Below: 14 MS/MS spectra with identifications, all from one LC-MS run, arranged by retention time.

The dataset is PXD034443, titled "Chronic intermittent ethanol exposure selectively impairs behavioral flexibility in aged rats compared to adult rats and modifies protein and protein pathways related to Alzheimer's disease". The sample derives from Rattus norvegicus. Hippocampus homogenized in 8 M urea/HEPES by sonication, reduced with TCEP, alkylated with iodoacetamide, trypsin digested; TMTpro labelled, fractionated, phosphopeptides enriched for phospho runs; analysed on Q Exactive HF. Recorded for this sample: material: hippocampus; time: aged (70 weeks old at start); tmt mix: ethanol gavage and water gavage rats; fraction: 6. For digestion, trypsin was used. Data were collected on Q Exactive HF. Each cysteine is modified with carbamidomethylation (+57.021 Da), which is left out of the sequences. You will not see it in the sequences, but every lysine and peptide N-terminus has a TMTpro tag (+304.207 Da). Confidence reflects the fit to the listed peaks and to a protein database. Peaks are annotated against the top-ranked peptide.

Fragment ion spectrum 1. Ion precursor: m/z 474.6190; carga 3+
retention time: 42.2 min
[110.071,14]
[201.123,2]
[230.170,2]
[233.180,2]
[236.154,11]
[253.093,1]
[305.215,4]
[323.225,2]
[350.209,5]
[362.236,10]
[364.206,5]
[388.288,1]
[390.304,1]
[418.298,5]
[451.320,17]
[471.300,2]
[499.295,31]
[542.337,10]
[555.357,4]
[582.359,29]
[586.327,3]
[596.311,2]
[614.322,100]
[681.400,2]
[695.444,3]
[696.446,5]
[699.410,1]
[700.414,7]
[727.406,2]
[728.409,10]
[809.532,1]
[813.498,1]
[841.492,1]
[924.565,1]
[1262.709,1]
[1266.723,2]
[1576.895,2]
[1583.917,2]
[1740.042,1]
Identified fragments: [(110.071, "imm. H"), (253.093, "internal HD"), (305.215, "whole tag"), (362.236, "b1"), (364.206, "b4++"), (451.320, "y1"), (471.300, "a2"), (499.295, "b2"), (582.359, "y2"), (586.327, "a3"), (596.311, "b3-H2O"), (614.322, "b3"), (695.444, "y3"), (699.410, "a4"), (727.406, "b4")]
Proposed peptide: GHDLIMK, probability 0.99
Molecular formula: C51[13C]14H110N12[15N]4O16S
Bond coverage: 6 of 6
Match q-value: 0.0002
Protein's organism: Rattus norvegicus
Order taken from the database: none

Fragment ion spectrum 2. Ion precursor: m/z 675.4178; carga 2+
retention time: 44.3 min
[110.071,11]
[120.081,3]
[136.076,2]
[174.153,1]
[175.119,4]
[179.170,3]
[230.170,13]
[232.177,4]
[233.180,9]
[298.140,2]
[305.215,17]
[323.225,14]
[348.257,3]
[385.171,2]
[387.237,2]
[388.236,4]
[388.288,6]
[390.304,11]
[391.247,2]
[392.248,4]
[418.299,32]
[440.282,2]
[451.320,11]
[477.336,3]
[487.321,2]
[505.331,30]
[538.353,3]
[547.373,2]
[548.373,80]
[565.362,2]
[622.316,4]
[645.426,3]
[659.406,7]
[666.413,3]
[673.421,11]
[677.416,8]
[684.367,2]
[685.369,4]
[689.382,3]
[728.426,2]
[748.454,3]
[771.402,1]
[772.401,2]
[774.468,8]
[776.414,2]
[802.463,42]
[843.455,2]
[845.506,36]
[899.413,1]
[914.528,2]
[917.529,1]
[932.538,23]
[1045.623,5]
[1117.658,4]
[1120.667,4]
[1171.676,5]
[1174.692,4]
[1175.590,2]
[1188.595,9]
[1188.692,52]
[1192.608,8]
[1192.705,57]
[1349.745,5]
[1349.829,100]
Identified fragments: [(298.140, "internal PAE"), (305.215, "whole tag"), (385.171, "internal SPAE"), (390.304, "a1"), (418.299, "b1"), (451.320, "y1"), (477.336, "a2"), (487.321, "b2-H2O"), (505.331, "b2"), (548.373, "y2"), (645.426, "a4"), (659.406, "y3-H2O"), (666.413, "parent-H2O++"), (673.421, "b4"), (677.416, "y3"), (748.454, "y4"), (774.468, "a5"), (802.463, "b5"), (845.506, "y5"), (914.528, "y6-H2O"), (932.538, "y6"), (1349.829, "parent")]
Proposed peptide: LSPAEPK, probability 0.99
Molecular formula: C49[13C]14H106N10[15N]4O17
Bond coverage: 6 of 6
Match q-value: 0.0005
Protein's organism: Rattus norvegicus
Order taken from the database: none

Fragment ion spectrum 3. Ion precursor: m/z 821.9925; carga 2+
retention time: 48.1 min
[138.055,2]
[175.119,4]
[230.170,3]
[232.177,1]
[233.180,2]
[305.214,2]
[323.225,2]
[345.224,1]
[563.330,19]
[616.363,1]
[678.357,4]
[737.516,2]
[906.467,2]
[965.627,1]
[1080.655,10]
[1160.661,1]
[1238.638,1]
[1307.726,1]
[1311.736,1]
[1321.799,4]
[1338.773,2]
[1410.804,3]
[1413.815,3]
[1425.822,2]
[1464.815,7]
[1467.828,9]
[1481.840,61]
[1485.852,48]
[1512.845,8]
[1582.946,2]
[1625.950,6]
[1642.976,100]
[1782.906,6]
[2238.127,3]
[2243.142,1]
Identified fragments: [(175.119, "y1"), (305.214, "whole tag"), (563.330, "y4"), (678.357, "y5"), (737.516, "b1"), (906.467, "y7"), (965.627, "b3"), (1080.655, "b4"), (1321.799, "b6"), (1642.976, "parent")]
Proposed peptide: KVEDLQFR, probability 0.90
Molecular formula: C62[13C]14H125N15[15N]4O20
Bond coverage: 5 of 7
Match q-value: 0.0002
Order taken from the database: V2-E3, L5-Q6

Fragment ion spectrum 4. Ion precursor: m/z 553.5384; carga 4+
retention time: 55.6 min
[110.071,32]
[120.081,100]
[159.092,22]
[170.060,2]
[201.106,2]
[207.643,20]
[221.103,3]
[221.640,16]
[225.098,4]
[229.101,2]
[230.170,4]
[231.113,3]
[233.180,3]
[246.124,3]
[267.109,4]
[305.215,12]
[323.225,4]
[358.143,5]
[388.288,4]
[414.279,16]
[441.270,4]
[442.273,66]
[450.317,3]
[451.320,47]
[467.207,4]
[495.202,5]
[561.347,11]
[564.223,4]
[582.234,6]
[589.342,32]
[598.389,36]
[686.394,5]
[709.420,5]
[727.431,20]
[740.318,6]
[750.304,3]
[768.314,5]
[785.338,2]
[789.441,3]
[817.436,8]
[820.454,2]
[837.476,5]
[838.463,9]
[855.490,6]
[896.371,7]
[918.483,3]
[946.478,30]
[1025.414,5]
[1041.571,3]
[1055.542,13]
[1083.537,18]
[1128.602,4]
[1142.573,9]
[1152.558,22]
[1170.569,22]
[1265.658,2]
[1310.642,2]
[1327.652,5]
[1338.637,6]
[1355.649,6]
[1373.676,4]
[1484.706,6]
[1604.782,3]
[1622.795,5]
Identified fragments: [(110.071, "imm. H"), (120.081, "imm. F"), (159.092, "imm. W"), (201.106, "internal PM-CO"), (221.640, "b1++"), (225.098, "internal HS"), (229.101, "internal PM"), (267.109, "internal EH"), (305.215, "whole tag"), (358.143, "internal PME"), (414.279, "a1"), (442.273, "b1"), (451.320, "y1"), (495.202, "internal PMEH"), (561.347, "a2"), (582.234, "internal PMEHS"), (589.342, "b2"), (598.389, "y2"), (686.394, "b3"), (709.420, "y3-H2O"), (727.431, "y3"), (768.314, "internal PMEHSW"), (789.441, "a4"), (817.436, "b4"), (837.476, "y4-H2O"), (838.463, "y4-NH3"), (855.490, "y4"), (918.483, "a5"), (946.478, "b5"), (1041.571, "y5"), (1055.542, "a6"), (1083.537, "b6"), (1128.602, "y6"), (1142.573, "a7"), (1152.558, "b7-H2O"), (1170.569, "b7"), (1265.658, "y7"), (1338.637, "b8-H2O"), (1484.706, "b9"), (1604.782, "y10-H2O"), (1622.795, "y10")]
Proposed peptide: HFPMEHSWQEFK, probability 0.99
Molecular formula: C91[13C]14H149N21[15N]4O25S
Bond coverage: 11 of 11
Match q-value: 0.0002
Order taken from the database: none

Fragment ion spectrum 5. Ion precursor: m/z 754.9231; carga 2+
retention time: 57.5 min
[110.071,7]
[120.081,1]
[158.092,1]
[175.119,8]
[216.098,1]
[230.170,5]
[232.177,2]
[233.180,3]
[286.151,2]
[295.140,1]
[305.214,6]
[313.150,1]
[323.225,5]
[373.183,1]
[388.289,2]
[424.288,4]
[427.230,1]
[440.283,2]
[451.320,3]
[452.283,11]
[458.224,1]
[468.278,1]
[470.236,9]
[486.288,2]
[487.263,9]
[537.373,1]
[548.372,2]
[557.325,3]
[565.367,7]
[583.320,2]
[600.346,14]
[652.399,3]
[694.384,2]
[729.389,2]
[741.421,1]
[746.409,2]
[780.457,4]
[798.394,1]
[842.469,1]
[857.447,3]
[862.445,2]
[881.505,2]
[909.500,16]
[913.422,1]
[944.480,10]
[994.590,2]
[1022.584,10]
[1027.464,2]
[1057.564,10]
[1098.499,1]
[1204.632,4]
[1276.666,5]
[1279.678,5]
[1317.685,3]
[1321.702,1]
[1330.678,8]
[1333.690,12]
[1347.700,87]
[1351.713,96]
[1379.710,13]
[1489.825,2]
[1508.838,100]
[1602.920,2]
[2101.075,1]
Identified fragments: [(120.081, "imm. F"), (158.092, "y1-NH3"), (175.119, "y1"), (286.151, "y2-NH3"), (295.140, "internal PSQ-H2O"), (305.214, "whole tag"), (313.150, "internal PSQ"), (373.183, "y3-NH3"), (424.288, "a1"), (452.283, "b1"), (458.224, "internal ISQE"), (470.236, "y4-NH3"), (487.263, "y4"), (537.373, "a2"), (565.367, "b2"), (583.320, "y5-NH3"), (600.346, "y5"), (652.399, "b3"), (729.389, "y6"), (746.409, "parent-NH3++"), (780.457, "b4"), (857.447, "y7"), (881.505, "a5"), (909.500, "b5"), (944.480, "y8"), (994.590, "a6"), (1022.584, "b6"), (1057.564, "y9"), (1508.838, "parent")]
Proposed peptide: FISQELPSQR, probability 0.99
Molecular formula: C61[13C]7H110N16[15N]2O20
Bond coverage: 7 of 9
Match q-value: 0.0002
Protein's organism: Rattus norvegicus
Order taken from the database: P7-Q9

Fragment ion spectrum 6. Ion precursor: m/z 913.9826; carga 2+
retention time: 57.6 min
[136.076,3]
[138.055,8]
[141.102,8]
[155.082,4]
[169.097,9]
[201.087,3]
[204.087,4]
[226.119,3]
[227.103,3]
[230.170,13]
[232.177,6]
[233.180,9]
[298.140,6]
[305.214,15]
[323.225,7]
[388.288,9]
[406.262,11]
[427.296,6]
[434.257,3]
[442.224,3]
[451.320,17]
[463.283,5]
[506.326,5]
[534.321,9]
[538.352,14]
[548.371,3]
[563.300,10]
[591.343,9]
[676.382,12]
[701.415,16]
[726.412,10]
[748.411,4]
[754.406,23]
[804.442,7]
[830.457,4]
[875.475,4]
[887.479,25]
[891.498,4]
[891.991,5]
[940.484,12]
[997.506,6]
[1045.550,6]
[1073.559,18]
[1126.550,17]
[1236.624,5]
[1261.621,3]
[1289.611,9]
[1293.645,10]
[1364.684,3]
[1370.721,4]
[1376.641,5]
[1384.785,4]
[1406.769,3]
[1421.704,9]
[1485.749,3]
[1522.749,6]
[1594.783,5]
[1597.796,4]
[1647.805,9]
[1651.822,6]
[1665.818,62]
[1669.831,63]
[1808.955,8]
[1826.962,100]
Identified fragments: [(136.076, "imm. Y"), (305.214, "whole tag"), (406.262, "b1"), (451.320, "y1"), (463.283, "b2"), (506.326, "a3"), (534.321, "b3"), (538.352, "y2"), (591.343, "b4"), (701.415, "y3"), (726.412, "a5"), (754.406, "b5"), (830.457, "y4"), (887.479, "y5"), (940.484, "b6"), (997.506, "b7"), (1073.559, "y6"), (1126.550, "b8"), (1236.624, "y7"), (1261.621, "a9"), (1289.611, "b9"), (1293.645, "y8"), (1364.684, "y9"), (1376.641, "b10"), (1421.704, "y10"), (1826.962, "parent")]
Proposed peptide: TGAGYWGEYSK, probability 0.99
Molecular formula: C72[13C]14H125N15[15N]4O24
Bond coverage: 10 of 10
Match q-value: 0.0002
Protein's organism: Rattus norvegicus
Order taken from the database: none

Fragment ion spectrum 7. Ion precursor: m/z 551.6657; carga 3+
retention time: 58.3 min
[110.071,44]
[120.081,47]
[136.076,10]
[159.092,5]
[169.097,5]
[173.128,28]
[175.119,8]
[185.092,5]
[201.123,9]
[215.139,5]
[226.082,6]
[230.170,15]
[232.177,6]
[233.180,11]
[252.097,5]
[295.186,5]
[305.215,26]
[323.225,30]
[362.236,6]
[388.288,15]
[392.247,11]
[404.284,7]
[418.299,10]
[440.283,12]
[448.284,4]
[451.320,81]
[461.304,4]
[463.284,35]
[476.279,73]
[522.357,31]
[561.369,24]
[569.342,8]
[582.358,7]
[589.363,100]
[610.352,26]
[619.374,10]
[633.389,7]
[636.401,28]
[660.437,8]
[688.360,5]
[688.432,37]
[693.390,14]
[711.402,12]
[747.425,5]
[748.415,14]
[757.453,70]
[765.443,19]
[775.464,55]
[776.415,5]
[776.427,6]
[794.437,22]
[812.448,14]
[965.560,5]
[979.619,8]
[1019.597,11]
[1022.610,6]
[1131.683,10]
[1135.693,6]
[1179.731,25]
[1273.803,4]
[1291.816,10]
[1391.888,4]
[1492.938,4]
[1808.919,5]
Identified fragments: [(173.128, "internal SI-CO"), (201.123, "internal SI"), (305.215, "whole tag"), (362.236, "b1"), (448.284, "a2"), (451.320, "y1"), (476.279, "b2"), (522.357, "y2"), (561.369, "a3"), (589.363, "b3"), (619.374, "y3-NH3"), (636.401, "y3"), (660.437, "a4"), (688.432, "b4"), (747.425, "y4-H2O"), (748.415, "y4-NH3"), (757.453, "b5-H2O"), (765.443, "y4"), (775.464, "b5"), (965.560, "y6")]
Proposed peptide: GNLVSIENAK, probability 0.99
Molecular formula: C60[13C]14H127N15[15N]4O22
Bond coverage: 9 of 9
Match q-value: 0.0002
Protein's organism: Rattus norvegicus
Order taken from the database: none

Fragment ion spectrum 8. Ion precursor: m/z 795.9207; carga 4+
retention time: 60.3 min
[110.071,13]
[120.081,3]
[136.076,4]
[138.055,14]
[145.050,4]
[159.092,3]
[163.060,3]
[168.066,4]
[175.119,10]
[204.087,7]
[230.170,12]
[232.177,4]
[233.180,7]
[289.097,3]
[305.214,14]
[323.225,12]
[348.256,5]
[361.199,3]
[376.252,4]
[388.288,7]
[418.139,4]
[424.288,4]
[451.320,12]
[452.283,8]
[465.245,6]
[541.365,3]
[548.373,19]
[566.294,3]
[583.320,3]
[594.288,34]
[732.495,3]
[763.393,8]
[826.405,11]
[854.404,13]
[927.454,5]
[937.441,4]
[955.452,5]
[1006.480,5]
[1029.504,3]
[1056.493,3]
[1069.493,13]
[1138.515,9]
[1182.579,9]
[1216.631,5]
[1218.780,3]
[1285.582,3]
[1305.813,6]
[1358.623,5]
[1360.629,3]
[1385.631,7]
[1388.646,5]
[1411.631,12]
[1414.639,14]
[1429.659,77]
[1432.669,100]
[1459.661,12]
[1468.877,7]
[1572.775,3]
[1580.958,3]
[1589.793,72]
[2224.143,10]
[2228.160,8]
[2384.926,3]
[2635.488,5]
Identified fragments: [(110.071, "imm. H"), (136.076, "imm. Y"), (305.214, "whole tag"), (418.139, "internal CQE"), (451.320, "y1"), (465.245, "b1"), (541.365, "y4++"), (548.373, "y2"), (566.294, "a2"), (594.288, "b2"), (826.405, "a4"), (854.404, "b4"), (927.454, "a5"), (937.441, "b5-H2O"), (955.452, "b5"), (1069.493, "b6"), (1182.579, "b7"), (1218.780, "y5"), (1305.813, "y6"), (1468.877, "y7")]
Proposed peptide: CEPYTNLCQEIYSHTKPK, probability 0.99
Molecular formula: C122[13C]21H225N29[15N]6O41S2
Bond coverage: 12 of 17
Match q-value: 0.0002
Protein's organism: Rattus norvegicus
Order taken from the database: P3-Y4, C8-I11, T15-K16

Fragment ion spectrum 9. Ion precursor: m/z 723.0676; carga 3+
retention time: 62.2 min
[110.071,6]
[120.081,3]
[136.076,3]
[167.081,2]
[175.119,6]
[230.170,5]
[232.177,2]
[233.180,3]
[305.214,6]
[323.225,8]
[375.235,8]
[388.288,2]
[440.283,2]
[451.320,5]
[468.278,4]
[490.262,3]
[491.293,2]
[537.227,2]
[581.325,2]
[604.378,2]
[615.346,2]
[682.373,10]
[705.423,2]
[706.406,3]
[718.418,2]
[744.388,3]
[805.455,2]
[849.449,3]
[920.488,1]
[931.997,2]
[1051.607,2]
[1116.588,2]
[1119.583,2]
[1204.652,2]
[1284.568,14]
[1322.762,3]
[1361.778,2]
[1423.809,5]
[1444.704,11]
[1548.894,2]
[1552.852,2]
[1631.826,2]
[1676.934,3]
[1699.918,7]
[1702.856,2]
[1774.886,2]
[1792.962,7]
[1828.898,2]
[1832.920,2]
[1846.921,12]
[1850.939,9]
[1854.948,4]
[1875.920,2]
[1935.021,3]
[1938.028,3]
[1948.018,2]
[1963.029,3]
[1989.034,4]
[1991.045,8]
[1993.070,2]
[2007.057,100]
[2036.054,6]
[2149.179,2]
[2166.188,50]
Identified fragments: [(120.081, "imm. F"), (136.076, "imm. Y"), (175.119, "y1"), (305.214, "whole tag"), (375.235, "y3"), (440.283, "a1"), (468.278, "b1"), (490.262, "y4"), (615.346, "b2"), (744.388, "b3"), (1051.607, "y6"), (1116.588, "b7"), (1322.762, "y9"), (1423.809, "y10"), (1548.894, "b8"), (1552.852, "y11"), (1699.918, "y12"), (1792.962, "b10"), (1993.070, "b12")]
Proposed peptide: YFETSALKEDVTR, probability 0.99
Molecular formula: C85[13C]14H157N19[15N]4O30
Bond coverage: 9 of 12
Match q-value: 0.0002
Protein's organism: Rattus norvegicus
Order taken from the database: S5-L7, V11-T12

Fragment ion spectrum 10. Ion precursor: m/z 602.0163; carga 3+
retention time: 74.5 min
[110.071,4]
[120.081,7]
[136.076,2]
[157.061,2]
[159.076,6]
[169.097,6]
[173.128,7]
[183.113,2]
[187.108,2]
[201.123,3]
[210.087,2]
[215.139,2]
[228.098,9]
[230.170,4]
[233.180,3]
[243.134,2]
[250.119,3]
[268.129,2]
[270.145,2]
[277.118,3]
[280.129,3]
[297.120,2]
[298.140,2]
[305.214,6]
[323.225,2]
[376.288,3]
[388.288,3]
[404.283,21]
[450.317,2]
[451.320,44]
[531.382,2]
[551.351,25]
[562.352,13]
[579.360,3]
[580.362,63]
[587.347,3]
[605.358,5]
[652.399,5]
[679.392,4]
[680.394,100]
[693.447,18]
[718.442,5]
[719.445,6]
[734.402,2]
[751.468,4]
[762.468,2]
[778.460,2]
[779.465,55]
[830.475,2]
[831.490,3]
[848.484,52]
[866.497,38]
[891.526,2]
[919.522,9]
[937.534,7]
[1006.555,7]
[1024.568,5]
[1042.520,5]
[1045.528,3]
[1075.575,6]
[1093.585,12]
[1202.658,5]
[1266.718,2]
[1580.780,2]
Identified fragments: [(120.081, "imm. F"), (159.076, "internal SA"), (169.097, "internal VS-H2O"), (173.128, "internal SL-CO"), (183.113, "internal SL-H2O"), (187.108, "internal VS"), (201.123, "internal SL"), (215.139, "internal LE-CO"), (243.134, "internal LE"), (277.118, "internal FE"), (305.214, "whole tag"), (376.288, "a1"), (404.283, "b1"), (451.320, "y1"), (551.351, "b2"), (562.352, "y2-H2O"), (580.362, "y2"), (652.399, "a3"), (680.394, "b3"), (693.447, "y3"), (751.468, "a4"), (762.468, "y4-H2O"), (779.465, "b4"), (848.484, "b5-H2O"), (866.497, "b5"), (919.522, "b6-H2O"), (937.534, "b6"), (1006.555, "b7-H2O"), (1024.568, "b7"), (1093.585, "b8-H2O")]
Proposed peptide: VFEVSASSLEK, probability 0.99
Molecular formula: C69[13C]14H136N14[15N]4O25
Bond coverage: 10 of 10
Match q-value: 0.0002
Order taken from the database: none

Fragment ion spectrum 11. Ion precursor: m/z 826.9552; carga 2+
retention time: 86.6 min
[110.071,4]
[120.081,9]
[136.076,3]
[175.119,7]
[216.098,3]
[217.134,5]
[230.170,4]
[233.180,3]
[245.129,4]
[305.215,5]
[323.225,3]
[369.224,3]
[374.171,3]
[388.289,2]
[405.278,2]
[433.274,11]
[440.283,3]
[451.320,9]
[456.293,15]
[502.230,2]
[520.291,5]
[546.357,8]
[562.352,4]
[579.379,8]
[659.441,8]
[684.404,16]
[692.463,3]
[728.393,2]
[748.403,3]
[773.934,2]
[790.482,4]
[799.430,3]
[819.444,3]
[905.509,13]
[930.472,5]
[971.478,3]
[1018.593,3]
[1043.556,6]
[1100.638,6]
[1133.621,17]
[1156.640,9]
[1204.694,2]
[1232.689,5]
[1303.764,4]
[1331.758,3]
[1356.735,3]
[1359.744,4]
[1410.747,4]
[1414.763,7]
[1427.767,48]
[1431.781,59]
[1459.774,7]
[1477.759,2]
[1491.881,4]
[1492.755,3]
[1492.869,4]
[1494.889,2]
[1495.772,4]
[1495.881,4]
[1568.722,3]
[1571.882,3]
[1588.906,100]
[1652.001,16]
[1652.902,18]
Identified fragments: [(175.119, "y1"), (305.215, "whole tag"), (405.278, "a1"), (433.274, "b1"), (456.293, "y4-CH4SO"), (520.291, "y4"), (546.357, "b2"), (659.441, "b3"), (684.404, "y6-CH4SO"), (748.403, "y6"), (790.482, "b4"), (799.430, "y7-CH4SO"), (905.509, "b5"), (930.472, "y8-CH4SO"), (1018.593, "b6"), (1043.556, "y9-CH4SO"), (1133.621, "b7"), (1156.640, "y10-CH4SO"), (1204.694, "a8"), (1232.689, "b8"), (1303.764, "a9"), (1331.758, "b9"), (1652.902, "parent")]
Proposed peptide: QLLMDLDVVM[+15.9949]R, probability 0.99
Molecular formula: C65[13C]7H126N16[15N]2O21S2
Bond coverage: 10 of 10
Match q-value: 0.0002
Protein's organism: Rattus norvegicus
Order taken from the database: none

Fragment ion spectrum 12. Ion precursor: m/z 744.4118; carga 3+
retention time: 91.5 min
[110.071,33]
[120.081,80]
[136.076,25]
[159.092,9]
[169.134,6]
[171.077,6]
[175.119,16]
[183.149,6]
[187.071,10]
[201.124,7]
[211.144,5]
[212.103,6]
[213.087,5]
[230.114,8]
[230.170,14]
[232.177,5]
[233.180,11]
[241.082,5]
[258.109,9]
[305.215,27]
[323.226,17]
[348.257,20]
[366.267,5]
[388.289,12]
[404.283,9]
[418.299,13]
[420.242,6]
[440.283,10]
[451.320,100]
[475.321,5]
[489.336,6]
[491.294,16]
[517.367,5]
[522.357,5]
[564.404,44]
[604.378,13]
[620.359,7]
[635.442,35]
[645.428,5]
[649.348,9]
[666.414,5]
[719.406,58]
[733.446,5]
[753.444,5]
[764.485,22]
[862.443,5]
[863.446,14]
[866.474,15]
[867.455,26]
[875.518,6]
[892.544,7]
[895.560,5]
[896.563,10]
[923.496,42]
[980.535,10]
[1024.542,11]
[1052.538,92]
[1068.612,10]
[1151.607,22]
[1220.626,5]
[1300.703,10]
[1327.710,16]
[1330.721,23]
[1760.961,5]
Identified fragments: [(120.081, "imm. F"), (159.092, "imm. W"), (187.071, "internal GE"), (212.103, "internal TQ-H2O"), (230.114, "internal TQ"), (258.109, "internal QE"), (305.215, "whole tag"), (451.320, "y1"), (491.294, "b1"), (564.404, "y2"), (604.378, "b2"), (635.442, "y3"), (719.406, "b3"), (764.485, "y4"), (866.474, "b4"), (875.518, "y5-NH3"), (892.544, "y5"), (923.496, "b5"), (1024.542, "a6"), (1052.538, "b6"), (1151.607, "b7"), (1220.626, "b8-H2O")]
Proposed peptide: WLDFGEVSTQEALK, probability 0.99
Molecular formula: C90[13C]14H161N19[15N]4O30
Bond coverage: 12 of 13
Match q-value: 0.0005
Protein's organism: Rattus norvegicus
Order taken from the database: S8-T9

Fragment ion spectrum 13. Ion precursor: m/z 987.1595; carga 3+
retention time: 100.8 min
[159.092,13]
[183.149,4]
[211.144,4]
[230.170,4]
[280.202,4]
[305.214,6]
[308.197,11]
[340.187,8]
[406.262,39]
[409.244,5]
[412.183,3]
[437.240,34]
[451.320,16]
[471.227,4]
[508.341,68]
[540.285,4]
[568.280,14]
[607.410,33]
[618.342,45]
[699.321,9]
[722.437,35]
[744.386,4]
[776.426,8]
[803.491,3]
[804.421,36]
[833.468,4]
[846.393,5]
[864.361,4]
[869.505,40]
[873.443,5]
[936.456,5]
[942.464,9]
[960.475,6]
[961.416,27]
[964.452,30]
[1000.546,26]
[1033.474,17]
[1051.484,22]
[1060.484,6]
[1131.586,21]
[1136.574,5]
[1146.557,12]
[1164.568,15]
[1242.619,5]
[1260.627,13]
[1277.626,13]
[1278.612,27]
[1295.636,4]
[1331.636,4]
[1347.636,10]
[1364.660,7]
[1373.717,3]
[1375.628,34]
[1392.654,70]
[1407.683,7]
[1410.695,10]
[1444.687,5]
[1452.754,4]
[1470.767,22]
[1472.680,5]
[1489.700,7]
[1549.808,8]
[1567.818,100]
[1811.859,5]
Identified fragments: [(159.092, "imm. W"), (183.149, "internal PL-CO"), (211.144, "internal PL"), (305.214, "whole tag"), (308.197, "internal PPL"), (340.187, "internal PLE"), (406.262, "b1"), (437.240, "internal PPLE"), (451.320, "y1"), (471.227, "internal PLEM"), (508.341, "y2"), (568.280, "internal PPLEM"), (607.410, "y3"), (618.342, "b3"), (699.321, "internal PPLEMM"), (722.437, "y4"), (776.426, "a4"), (804.421, "b4"), (869.505, "y5"), (936.456, "a5"), (964.452, "b5"), (1000.546, "y6"), (1033.474, "b6-H2O"), (1051.484, "b6"), (1131.586, "y7"), (1136.574, "a7"), (1146.557, "b7-H2O"), (1164.568, "b7"), (1242.619, "y8-H2O"), (1260.627, "y8"), (1278.612, "b8"), (1364.660, "a9"), (1373.717, "y9"), (1375.628, "b9-NH3"), (1392.654, "b9"), (1452.754, "y10-H2O"), (1470.767, "y10"), (1472.680, "b10-NH3"), (1489.700, "b10"), (1549.808, "y11-H2O"), (1567.818, "y11"), (1811.859, "b13-NH3")]
Proposed peptide: TPDWCSLNNPPLEMMFDVGK, probability 0.99
Molecular formula: C119[13C]14H205N27[15N]4O38S3
Bond coverage: 18 of 19
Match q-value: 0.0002
Protein's organism: Rattus norvegicus
Order taken from the database: P2-D3

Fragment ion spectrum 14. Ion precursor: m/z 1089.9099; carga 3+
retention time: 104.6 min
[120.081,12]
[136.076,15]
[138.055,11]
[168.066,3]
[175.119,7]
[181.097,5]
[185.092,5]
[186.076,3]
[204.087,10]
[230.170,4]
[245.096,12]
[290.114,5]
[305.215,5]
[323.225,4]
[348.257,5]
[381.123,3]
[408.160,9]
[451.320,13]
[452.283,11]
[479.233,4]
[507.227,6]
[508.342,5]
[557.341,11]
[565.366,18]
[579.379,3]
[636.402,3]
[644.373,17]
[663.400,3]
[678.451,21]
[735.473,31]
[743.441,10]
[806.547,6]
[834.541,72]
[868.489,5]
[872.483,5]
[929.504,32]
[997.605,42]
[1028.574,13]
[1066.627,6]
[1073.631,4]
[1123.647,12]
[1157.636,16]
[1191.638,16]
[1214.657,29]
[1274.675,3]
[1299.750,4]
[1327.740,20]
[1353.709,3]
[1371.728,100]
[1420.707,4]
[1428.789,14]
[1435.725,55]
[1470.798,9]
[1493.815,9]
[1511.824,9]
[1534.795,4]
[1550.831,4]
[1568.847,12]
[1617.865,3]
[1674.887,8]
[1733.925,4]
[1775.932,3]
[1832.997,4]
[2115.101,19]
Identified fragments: [(120.081, "imm. F"), (136.076, "imm. Y"), (175.119, "y1"), (185.092, "internal SP"), (245.096, "internal PM[+15.9949]"), (305.215, "whole tag"), (381.123, "internal YCG"), (408.160, "internal PM[+15.9949]Y"), (452.283, "b1"), (507.227, "internal VPM[+15.9949]Y"), (557.341, "y5"), (565.366, "b2"), (644.373, "y6"), (678.451, "b3"), (735.473, "b4"), (743.441, "y7"), (806.547, "a5"), (834.541, "b5"), (872.483, "y8"), (929.504, "y9"), (997.605, "b6"), (1028.574, "y10"), (1157.636, "b7"), (1191.638, "y11"), (1214.657, "b8"), (1274.675, "y12-CH4SO"), (1299.750, "a9"), (1327.740, "b9"), (1371.728, "y13-CH4SO"), (1428.789, "b10"), (1435.725, "y13"), (1470.798, "y14-CH4SO"), (1511.824, "b11-H2O"), (1534.795, "y14"), (1568.847, "b12-H2O"), (1617.865, "y15-CH4SO"), (1674.887, "y16-CH4SO"), (1733.925, "b13"), (1775.932, "y17-CH4SO"), (1832.997, "b14")]
Proposed peptide: FIIGVYCGLTTGFVPM[+15.9949]YVGEVSPTALR, probability 0.99
Molecular formula: C145[13C]7H236N32[15N]2O41S2
Bond coverage: 20 of 26
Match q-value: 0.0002
Protein's organism: Rattus norvegicus
Order taken from the database: T11-F13, P15-M16, P23-L26